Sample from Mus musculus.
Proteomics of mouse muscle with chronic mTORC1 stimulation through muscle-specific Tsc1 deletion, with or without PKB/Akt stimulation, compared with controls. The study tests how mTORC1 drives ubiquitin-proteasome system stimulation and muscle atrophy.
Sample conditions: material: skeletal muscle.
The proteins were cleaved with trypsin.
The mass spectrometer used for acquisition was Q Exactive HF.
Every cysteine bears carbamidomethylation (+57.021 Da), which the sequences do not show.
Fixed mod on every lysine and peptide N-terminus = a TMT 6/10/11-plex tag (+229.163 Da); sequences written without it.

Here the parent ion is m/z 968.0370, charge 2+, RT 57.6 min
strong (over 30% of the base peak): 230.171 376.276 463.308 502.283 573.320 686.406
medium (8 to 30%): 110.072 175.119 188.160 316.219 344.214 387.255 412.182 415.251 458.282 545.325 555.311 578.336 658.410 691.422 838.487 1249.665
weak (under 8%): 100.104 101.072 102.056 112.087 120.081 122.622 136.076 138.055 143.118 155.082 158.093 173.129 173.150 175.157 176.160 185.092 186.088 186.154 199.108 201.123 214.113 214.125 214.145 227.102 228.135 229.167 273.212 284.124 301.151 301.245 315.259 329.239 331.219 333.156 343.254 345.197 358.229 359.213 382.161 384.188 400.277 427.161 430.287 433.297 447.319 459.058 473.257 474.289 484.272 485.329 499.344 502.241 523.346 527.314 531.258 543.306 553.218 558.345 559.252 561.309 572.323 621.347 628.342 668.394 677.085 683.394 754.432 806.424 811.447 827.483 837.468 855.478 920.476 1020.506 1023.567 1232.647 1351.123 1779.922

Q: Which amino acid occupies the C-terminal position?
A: That is lysine (K).

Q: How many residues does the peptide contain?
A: Peptide length = 14 residues.

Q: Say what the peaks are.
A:
230.171,whole tag
573.320,b4
502.283,b3
463.308,y2
376.276,y1
686.406,b5
545.325,a4
344.214,b1
415.251,b2
1249.665,y9
578.336,y3
555.311,b4-H2O
658.410,a5
316.219,a1
387.255,a2
691.422,y4
412.182,internal PEGQ
838.487,y5
474.289,a3
284.124,internal PEG
1023.567,y7
227.102,internal PE
559.252,internal PEGQF
484.272,b3-H2O
120.081,immonium F
101.072,immonium Q
199.108,internal PE-CO
186.088,internal GQ
158.093,internal GQ-CO
333.156,internal GQF
102.056,immonium E
668.394,b5-H2O
561.309,y3-NH3
1232.647,y9-NH3

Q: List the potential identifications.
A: NASAIPEGQFIDSK
Confidence: near certain

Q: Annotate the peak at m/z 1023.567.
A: The ion observed at m/z 1023.567 is y7. It represents the last 7 residues (GQFIDSK), charge 1+.

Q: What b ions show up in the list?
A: b1, b2, b3, b4 and b5.

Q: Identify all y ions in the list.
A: y1, y2, y3, y4, y5, y7 and y9.